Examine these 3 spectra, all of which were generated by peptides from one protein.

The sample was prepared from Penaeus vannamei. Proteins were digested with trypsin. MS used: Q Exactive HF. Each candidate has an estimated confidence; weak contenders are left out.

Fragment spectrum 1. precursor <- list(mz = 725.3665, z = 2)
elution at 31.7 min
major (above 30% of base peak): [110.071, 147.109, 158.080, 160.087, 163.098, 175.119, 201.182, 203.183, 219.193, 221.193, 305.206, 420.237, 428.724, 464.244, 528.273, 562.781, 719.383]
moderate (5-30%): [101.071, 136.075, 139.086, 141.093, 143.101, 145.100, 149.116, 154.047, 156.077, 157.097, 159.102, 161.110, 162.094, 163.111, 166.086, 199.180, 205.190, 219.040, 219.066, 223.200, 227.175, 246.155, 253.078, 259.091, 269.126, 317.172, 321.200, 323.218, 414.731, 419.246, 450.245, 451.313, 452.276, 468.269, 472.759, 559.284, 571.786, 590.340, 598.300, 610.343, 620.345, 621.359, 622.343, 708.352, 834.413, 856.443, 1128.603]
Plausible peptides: {"(itraq8)-DIGEHAQSAAF": 0.99}
Annotated peaks: 110.071 (imm. H); 428.724 (b(5)^2); 719.383 (b(4)); 528.273 (b(7)^2); 464.244 (b(6)^2); 420.237 (b(1)); 562.781 (b(8)-H2O^2); 598.300 (b(9)-H2O^2); 571.786 (b(8)^2); 856.443 (b(5)); 166.086 (y(1)); 590.340 (b(3)); 101.071 (imm. Q)

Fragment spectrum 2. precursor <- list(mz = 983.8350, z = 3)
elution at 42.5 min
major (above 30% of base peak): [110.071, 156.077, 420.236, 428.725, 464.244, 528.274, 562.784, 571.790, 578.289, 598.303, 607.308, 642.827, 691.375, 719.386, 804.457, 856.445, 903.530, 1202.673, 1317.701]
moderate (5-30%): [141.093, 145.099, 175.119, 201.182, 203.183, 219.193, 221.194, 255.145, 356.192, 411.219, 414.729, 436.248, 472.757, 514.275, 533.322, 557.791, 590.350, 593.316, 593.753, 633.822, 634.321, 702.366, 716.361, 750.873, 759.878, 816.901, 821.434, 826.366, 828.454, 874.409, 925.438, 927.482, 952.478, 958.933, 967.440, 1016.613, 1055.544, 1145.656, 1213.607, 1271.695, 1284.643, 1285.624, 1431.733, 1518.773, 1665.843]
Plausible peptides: {"(itraq8)-DIGEHAQSAAFSNN(deam)GEIVIIGTTSGR": 0.99}
Annotated peaks: 642.827 (b(10)^2); 598.303 (b(9)-H2O^2); 528.274 (b(7)^2); 578.289 (y(6)); 420.236 (b(1)); 428.725 (b(5)^2); 562.784 (b(8)-H2O^2); 571.790 (b(8)^2); 607.308 (b(9)^2); 691.375 (y(7)); 804.457 (y(8)); 1202.673 (y(12)); 903.530 (y(9)); 719.386 (b(4)); 110.071 (imm. H); 464.244 (b(6)^2); 856.445 (b(5)); 1317.701 (y(13)); 1016.613 (y(10)); 927.482 (b(6)); 1431.733 (b(11)); 967.440 (b(16)^2); 716.361 (b(11)^2); 533.322 (b(2)); 1284.643 (b(10)); 1055.544 (b(7)); 175.119 (y(1)); 750.873 (b(12)-H2O^2); 1213.607 (b(9)); 816.901 (b(13)^2); 1145.656 (y(11)); 874.409 (b(14)^2); 634.321 (b(10)-NH3^2); 828.454 (a(5)); 633.822 (b(10)-H2O^2); 958.933 (b(16)-NH3^2); 1665.843 (y(16)); 590.350 (b(3)); 759.878 (b(12)^2)

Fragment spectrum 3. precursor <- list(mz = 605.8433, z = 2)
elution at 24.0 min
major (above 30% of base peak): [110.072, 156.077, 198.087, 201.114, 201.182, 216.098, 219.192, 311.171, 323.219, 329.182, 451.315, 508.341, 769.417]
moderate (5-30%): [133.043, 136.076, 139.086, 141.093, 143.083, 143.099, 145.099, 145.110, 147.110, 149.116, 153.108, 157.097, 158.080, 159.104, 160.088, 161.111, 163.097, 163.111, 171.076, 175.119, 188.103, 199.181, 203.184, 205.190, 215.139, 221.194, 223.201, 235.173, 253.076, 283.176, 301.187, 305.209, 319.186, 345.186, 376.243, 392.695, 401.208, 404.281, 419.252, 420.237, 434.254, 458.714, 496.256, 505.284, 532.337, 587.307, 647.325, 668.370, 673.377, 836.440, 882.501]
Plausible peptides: {"NTIITC(cam)GK(itraq8)": 0.99}
Annotated peaks: 216.098 (b(2)); 769.417 (y(4)); 311.171 (b(3)-H2O); 198.087 (b(2)-H2O); 329.182 (b(3)); 451.315 (y(1)); 508.341 (y(2)); 882.501 (y(5)); 668.370 (y(3)); 188.103 (a(2)); 133.043 (imm. C(cam)); 301.187 (a(3))

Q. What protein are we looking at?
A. Echinoderm microtubule-associated protein-like 1 (C7M84_007343, A0A3R7QC40).

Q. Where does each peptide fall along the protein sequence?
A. NTIITCGK (454-461), DIGEHAQSAAF (651-661), DIGEHAQSAAFSNNGEIVIIGTTSGR (651-676).

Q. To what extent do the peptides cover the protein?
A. That is 34 of 939 residues, so 4%.